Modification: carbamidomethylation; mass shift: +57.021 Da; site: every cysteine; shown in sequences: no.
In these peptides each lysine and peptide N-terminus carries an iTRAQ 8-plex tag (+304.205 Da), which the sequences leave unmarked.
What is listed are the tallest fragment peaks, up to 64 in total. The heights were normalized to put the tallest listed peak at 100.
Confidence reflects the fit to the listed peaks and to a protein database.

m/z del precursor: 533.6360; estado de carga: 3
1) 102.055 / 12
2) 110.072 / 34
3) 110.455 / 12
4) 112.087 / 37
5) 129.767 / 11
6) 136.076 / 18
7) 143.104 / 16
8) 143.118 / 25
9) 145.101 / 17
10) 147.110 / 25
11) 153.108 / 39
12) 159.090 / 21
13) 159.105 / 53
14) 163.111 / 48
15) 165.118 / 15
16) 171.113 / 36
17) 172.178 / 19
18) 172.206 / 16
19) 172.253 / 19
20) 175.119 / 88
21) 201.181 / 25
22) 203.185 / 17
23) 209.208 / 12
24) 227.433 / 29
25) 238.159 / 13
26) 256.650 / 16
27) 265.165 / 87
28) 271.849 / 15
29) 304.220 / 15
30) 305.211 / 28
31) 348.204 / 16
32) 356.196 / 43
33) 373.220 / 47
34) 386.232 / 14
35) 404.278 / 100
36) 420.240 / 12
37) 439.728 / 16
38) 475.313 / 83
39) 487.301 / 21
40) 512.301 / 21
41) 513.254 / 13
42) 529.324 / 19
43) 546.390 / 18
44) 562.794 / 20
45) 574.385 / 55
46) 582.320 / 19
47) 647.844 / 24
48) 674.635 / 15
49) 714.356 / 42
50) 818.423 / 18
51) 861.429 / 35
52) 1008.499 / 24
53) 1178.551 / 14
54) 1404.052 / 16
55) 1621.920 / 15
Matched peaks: y1 at 175.119, y3 at 373.220, y4 at 529.324, y4^2 at 265.165, y7^2 at 439.728, y8^2 at 513.254, y9^2 at 562.794, b1 at 404.278, b2 at 475.313, b3 at 574.385, y3-NH3 at 356.196, y4-NH3 at 512.301, y4-NH3^2 at 256.650, y6-NH3 at 714.356, y7-NH3 at 861.429, y8-NH3 at 1008.499, a3 at 546.390, int. AV-CO at 143.118, int. AV at 171.113, imm R-NH3 at 112.087, cleaved tag at 305.211
Peptide: VAVFFSN(+0.98)RPTR - 0.99
Modified residues: deamidation on N7; Chemical formula: C66[13C]7H115N20[15N]O19; Calculated mass: 1597.8883 Da; Mass error: -1.3 ppm; Share of listed intensity explained: 55%; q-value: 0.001; Order not fixed by the main ion series: F5-N7, P9-T10

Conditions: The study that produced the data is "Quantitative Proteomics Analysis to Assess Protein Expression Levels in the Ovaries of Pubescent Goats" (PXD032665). Source organism: Capra hircus. Conditions of this sample: strain: Anhui white goat; material: ovary; itraq mix: prepubertal and pubertal ovaries. Cleaved with trypsin. Recorded on Q Exactive HF.